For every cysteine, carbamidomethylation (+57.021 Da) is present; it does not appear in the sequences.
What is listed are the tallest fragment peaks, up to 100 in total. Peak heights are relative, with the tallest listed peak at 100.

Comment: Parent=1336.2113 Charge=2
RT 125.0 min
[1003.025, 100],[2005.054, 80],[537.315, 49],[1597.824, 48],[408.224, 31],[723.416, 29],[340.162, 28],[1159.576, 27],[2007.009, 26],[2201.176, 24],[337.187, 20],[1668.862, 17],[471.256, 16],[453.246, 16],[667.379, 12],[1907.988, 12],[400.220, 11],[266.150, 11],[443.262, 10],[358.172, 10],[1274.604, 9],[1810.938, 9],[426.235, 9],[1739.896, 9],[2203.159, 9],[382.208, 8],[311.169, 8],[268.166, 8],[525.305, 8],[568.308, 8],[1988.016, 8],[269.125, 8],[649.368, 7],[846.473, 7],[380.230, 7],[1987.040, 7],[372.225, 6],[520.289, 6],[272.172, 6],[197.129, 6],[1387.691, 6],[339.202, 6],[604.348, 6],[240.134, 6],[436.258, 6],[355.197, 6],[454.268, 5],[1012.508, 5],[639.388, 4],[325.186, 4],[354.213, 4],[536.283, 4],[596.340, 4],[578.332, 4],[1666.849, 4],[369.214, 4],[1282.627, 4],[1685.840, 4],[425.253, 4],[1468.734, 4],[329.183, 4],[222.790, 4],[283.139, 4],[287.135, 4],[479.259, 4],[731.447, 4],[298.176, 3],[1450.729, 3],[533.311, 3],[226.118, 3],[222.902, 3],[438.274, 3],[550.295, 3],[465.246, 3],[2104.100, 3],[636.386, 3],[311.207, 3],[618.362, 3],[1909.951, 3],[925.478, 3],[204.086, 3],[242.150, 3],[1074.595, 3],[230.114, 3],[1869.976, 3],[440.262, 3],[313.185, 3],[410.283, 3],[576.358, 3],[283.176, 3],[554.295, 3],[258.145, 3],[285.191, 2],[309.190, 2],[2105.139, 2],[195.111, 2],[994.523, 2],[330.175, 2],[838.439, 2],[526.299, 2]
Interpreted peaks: [(272.172, "y2 +PR"), (440.262, "y4 +PA"), (537.315, "y5 +P"), (636.386, "y6 +V"), (723.416, "y7 +S"), (838.439, "y8 +D"), (925.478, "y9 +S"), (1012.508, "y10 +S"), (1159.576, "y11 +F"), (1274.604, "y12 +D"), (1387.691, "y13 +L"), (1597.824, "y15 +PL"), (1668.862, "y16 +A"), (1739.896, "y17 +A"), (1810.938, "y18 +A"), (1907.988, "y19 +P"), (2005.054, "y20 +P"), (1003.025, "y20 2+"), (2104.100, "y21 +V"), (2201.176, "y22 +P"), (242.150, "b3 +AGL"), (329.183, "b4 +S"), (400.220, "b5 +A"), (471.256, "b6 +A"), (568.308, "b7 +P"), (667.379, "b8 +V"), (1074.595, "b13"), (520.289, "y5-NH3"), (1987.040, "y20-H2O"), (1988.016, "y20-NH3"), (311.169, "b4-H2O"), (382.208, "b5-H2O"), (453.246, "b6-H2O"), (550.295, "b7-H2O"), (649.368, "b8-H2O"), (372.225, "a5"), (443.262, "a6"), (639.388, "a8"), (195.111, "int PP"), (197.129, "int PV"), (230.114, "int SAA"), (240.134, "int AAP"), (258.145, "int GLS"), (266.150, "int PPA"), (268.166, "int APV"), (337.187, "int PPAA"), (339.202, "int AAPV"), (408.224, "int PPAAA"), (533.311, "int PVPPAA")]
Plausible peptides:
#1 AGLSAAPVPPAAAPLLDFSSDSVPPAPR	0.99
Precursor error: +2.4 ppm; Intensity explained: 73%; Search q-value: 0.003; Source protein: Reticulon-4 (Rtn4, Q99P72); Residues: 62-89; Organism: Mus musculus; Precursor neutral mass: 2670.408 Da; Order not shown by the fragments: A1-L3, P14-L15, P25-A26, P27-R28

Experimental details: The sample comes from Mus musculus. Recorded for this sample: genotype: wild type. Protease: trypsin. Fragmentation | HCD.